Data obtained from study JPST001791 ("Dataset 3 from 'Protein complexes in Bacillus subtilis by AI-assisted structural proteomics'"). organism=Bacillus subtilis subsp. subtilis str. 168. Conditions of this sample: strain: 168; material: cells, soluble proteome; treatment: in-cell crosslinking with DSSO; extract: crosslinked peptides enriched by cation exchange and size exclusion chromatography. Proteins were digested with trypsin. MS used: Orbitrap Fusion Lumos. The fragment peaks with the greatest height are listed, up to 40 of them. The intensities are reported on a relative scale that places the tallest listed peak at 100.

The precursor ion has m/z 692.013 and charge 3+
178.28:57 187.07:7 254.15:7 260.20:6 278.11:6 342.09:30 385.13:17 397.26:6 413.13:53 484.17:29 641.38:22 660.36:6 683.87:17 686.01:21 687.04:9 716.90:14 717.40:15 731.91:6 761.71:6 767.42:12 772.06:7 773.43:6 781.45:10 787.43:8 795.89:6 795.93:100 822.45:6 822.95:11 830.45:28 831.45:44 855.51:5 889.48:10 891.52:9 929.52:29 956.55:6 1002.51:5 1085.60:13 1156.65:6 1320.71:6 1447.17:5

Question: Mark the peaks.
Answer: 187.07: internal DA | 260.20: y2 | 278.11: internal YN | 342.09: b3 | 385.13: a4 | 397.26: y3 | 413.13: b4 | 484.17: b5 | 660.36: y11^2 | 686.01: parent-18^3 | 716.90: y12^2 | 717.40: y12^2 13C | 767.42: y13^2 | 773.43: y6 | 787.43: y14-17^2 | 795.93: y14^2 | 822.45: y15-18^2 | 822.95: y15-18^2 13C | 830.45: y7 | 831.45: y15^2 | 929.52: y8 | 1156.65: y10

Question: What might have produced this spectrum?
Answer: [Gln->pyro-Glu]-QDDAAGTLYNIVGFQTHLK - almost certain

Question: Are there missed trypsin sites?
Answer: None present.

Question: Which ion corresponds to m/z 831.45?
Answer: At m/z 831.45: y15^2, corresponding to the last 15 residues (AGTLYNIVGFQTHLK), charge 2+.